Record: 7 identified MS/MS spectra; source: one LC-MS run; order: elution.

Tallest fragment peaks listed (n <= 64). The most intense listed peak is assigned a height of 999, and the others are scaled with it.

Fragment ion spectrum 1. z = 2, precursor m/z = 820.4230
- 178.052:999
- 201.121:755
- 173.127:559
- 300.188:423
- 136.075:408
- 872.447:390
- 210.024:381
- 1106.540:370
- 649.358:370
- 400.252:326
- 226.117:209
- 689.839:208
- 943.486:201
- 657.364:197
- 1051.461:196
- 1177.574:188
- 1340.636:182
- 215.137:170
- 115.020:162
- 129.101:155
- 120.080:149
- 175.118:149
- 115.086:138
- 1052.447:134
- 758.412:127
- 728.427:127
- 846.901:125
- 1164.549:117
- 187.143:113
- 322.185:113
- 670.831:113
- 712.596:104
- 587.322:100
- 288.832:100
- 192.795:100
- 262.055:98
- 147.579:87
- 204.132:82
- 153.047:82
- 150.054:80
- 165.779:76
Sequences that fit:
1. SLVYAYANTPERQK (prob. 99%)
Modifications: none; Calculated mass: 1638.8366 Da; Backbone bonds with an ion: 8 of 13; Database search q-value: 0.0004; Measured neutral mass: 1638.831 Da
What each peak is: 129.101 y1-H2O | 136.075 imm. Y | 173.127 a2 | 201.121 b2 | 300.188 b3 | 657.364 y5 | 670.831 y11^2+ | 758.412 y6 | 872.447 y7 | 943.486 y8 | 1106.540 y9 | 1177.574 y10 | 1340.636 y11

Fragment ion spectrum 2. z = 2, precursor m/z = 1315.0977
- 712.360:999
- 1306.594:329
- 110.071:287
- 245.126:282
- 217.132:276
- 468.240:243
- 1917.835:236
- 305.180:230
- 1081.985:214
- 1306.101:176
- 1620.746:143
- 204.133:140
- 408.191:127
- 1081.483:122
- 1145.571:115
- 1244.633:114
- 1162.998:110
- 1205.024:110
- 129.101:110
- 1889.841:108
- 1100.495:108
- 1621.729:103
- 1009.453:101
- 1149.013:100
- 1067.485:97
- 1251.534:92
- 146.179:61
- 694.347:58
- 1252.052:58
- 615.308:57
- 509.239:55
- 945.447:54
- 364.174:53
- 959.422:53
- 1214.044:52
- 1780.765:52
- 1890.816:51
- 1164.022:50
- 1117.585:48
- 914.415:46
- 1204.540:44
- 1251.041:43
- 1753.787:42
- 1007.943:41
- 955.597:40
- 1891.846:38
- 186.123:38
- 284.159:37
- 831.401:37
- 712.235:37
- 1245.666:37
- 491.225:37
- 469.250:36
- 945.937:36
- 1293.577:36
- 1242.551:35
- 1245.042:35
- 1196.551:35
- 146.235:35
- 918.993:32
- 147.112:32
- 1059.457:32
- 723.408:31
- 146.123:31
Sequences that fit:
1. STIESGTIRAEVC[Carbamidomethyl]SEC[Carbamidomethyl]HPFYTGK (prob. 90%)
Modifications: carbamidomethylation on C13 and carbamidomethylation on C16; Calculated mass: 2628.1948 Da; Backbone bonds with an ion: 10 of 22; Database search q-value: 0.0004; Measured neutral mass: 2628.181 Da
What each peak is: 110.071 imm. H | 129.101 y1-H2O | 147.112 y1 | 186.123 y2-H2O | 204.133 y2 | 217.132 PF-CO internal | 245.126 PF internal | 284.159 b3-H2O | 305.180 y3 | 408.191 PFY internal | 468.240 y4 | 509.239 PFYT internal | 615.308 y5 | 694.347 y6-H2O | 712.360 y6 | 831.401 y7-H2O | 959.422 b17^2+ | 1007.943 b18^2+ | 1009.453 y8 | 1081.483 b19^2+ | 1081.985 b19^2+ M+1 | 1145.571 b11 | 1162.998 b20^2+ | 1204.540 b21-H2O^2+ | 1205.024 b21-NH3^2+ | 1244.633 b12 | 1306.101 precursor-H2O^2+ | 1306.594 precursor-NH3^2+ | 1620.746 b15 | 1780.765 b16 | 1889.841 a17 | 1917.835 b17

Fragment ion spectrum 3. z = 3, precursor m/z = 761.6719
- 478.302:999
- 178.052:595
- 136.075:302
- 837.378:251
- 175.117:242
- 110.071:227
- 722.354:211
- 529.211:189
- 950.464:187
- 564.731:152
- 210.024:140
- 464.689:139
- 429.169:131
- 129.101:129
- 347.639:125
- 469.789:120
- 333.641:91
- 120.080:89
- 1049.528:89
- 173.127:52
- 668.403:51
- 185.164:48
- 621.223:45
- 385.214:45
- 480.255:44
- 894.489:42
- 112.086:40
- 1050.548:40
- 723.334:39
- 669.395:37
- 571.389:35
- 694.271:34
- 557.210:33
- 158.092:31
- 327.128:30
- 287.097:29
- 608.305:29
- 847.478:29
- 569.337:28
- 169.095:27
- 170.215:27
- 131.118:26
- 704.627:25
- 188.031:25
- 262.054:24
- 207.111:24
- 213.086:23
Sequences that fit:
1. [Acetyl]-M[Oxidation]ENETHYAEAVIDNGAFGTR (prob. 90%)
Modifications: acetylation on the N-terminus and oxidation on M1; Calculated mass: 2281.9910 Da; Backbone bonds with an ion: 7 of 19; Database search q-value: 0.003; Measured neutral mass: 2281.994 Da
What each peak is: 110.071 imm. H | 112.086 imm. R-NH3 | 120.080 imm. F | 136.075 imm. Y | 158.092 y1-NH3 | 175.117 y1 | 287.097 DNG internal | 480.255 y4 | 608.305 y6 | 722.354 y7 | 837.378 y8 | 950.464 y9 | 1049.528 y10

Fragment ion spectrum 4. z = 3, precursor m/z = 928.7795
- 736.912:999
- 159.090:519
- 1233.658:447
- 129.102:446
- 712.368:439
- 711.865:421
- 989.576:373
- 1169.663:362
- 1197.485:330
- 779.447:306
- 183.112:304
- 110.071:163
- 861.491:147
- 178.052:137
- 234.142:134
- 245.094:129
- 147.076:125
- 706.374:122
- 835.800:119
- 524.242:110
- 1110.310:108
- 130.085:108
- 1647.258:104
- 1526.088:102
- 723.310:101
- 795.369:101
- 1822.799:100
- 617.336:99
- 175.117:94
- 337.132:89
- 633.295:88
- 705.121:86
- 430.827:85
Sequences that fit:
1. SAVHEAAEESGEPAWPM[Oxidation]PLPEHLRK (prob. 90%)
Modifications: oxidation on M17; Calculated mass: 2783.3337 Da; Backbone bonds with an ion: 6 of 24; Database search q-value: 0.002; Measured neutral mass: 2783.317 Da
What each peak is: 110.071 imm. H | 129.102 y1-H2O | 130.085 y1-NH3 | 159.090 imm. W | 524.242 b5 | 617.336 y10^2+ | 779.447 y6 | 795.369 b8 | 989.576 y8 | 1169.663 y10-CH4SO | 1197.485 b12 | 1233.658 y10

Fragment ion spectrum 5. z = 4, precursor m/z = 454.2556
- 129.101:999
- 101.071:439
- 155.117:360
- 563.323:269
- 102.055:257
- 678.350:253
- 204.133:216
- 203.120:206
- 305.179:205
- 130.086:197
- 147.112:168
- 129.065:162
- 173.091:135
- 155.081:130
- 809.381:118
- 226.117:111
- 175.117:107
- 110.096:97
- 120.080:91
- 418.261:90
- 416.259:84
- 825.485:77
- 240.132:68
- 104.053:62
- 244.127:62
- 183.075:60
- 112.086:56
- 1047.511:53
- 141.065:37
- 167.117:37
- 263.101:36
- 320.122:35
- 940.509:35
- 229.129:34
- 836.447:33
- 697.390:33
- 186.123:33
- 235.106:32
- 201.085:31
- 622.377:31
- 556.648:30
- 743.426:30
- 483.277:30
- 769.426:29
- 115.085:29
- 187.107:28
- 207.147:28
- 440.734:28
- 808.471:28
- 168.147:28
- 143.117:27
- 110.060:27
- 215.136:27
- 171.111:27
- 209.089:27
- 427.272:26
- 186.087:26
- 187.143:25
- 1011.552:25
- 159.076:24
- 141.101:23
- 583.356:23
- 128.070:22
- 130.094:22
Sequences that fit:
1. GAEADKIRGQLEKLTGK (prob. 90%)
Modifications: none; Calculated mass: 1813.0058 Da; Backbone bonds with an ion: 6 of 16; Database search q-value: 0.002; Measured neutral mass: 1812.993 Da
What each peak is: 101.071 a2 | 102.055 imm. E | 112.086 imm. R-NH3 | 129.065 b2 | 129.101 y1-H2O | 130.086 y1-NH3 | 147.112 y1 | 186.123 y2-H2O | 187.107 y2-NH3 | 204.133 y2 | 305.179 y3 | 418.261 y4 | 440.734 b9-H2O^2+ | 743.426 y13^2+

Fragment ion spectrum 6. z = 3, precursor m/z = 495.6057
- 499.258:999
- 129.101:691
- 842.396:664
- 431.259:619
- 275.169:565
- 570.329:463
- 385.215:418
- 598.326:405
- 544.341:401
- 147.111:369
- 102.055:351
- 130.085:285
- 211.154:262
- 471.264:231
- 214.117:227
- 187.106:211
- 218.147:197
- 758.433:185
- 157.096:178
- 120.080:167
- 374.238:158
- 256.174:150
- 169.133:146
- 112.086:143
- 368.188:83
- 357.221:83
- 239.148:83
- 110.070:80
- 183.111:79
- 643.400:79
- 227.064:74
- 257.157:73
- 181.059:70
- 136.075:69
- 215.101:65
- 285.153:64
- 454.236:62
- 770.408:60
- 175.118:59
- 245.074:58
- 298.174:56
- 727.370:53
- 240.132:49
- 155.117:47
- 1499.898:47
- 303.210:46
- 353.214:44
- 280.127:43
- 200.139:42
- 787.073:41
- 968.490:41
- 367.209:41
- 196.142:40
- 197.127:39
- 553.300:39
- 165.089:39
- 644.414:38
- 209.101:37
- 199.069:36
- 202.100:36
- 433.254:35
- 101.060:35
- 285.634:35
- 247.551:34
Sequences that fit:
1. RVENVEDVLGVGAK (prob. 99%)
Modifications: none; Calculated mass: 1483.7995 Da; Backbone bonds with an ion: 12 of 13; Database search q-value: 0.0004; Measured neutral mass: 1483.795 Da
What each peak is: 102.055 imm. E | 112.086 imm. R-NH3 | 120.080 b2-NH3^2+ | 129.101 y1-H2O | 130.085 y1-NH3 | 147.111 y1 | 157.096 GV internal | 187.106 DV-CO internal | 200.139 y2-H2O | 214.117 NV internal | 215.101 DV internal | 218.147 y2 | 227.064 ED-H2O internal | 239.148 b2-NH3 | 245.074 ED internal | 256.174 b2 | 257.157 y3-H2O | 275.169 y3 | 285.153 GVGA internal | 357.221 a3 | 367.209 b3-H2O | 368.188 b3-NH3 | 374.238 y4 | 385.215 b3 | 431.259 y5 | 471.264 a4 | 499.258 b4 | 544.341 y6 | 570.329 a5 | 598.326 b5 | 727.370 b6 | 758.433 y8 | 842.396 b7

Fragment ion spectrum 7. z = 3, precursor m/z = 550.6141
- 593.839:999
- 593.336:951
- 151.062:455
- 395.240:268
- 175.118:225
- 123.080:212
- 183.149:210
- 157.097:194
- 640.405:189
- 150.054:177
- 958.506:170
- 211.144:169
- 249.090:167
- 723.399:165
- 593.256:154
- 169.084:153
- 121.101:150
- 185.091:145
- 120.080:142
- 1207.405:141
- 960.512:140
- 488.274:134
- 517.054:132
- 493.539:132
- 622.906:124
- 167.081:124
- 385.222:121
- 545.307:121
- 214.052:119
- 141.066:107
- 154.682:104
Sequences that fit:
1. TM[Oxidation]TDPIADMLTRLR (prob. 90%)
Modifications: oxidation on M2; Calculated mass: 1648.8277 Da; Backbone bonds with an ion: 5 of 13; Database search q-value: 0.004; Measured neutral mass: 1648.820 Da
What each peak is: 175.118 y1 | 185.091 b2-CH4SO | 249.090 b2 | 395.240 y6^2+ | 488.274 y8^2+ | 593.336 y10^2+ | 593.839 y10^2+ M+1 | 958.506 y8-NH3

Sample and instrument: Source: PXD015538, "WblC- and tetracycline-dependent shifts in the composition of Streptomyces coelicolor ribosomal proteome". The sample under study is from Streptomyces coelicolor A3(2). The study tests whether the antibiotic-responsive transcription factor WblC (WhiB7) changes the protein composition of ribosomes during tetracycline stress in Streptomyces coelicolor. 70S ribosome fractions from untreated wild type, tetracycline-treated wild type and tetracycline-treated ΔwblC cells were compared by label-free quantitative proteomics. Sample details: strain: A3(2); material: 70S ribosome fraction; genotype: wblC deletion mutant; treatment: tetracycline; dose: 0.25 µg/ml; time: 2 h. Digestion protease: trypsin. Mass spectrometer Q Exactive, fragmentation HCD.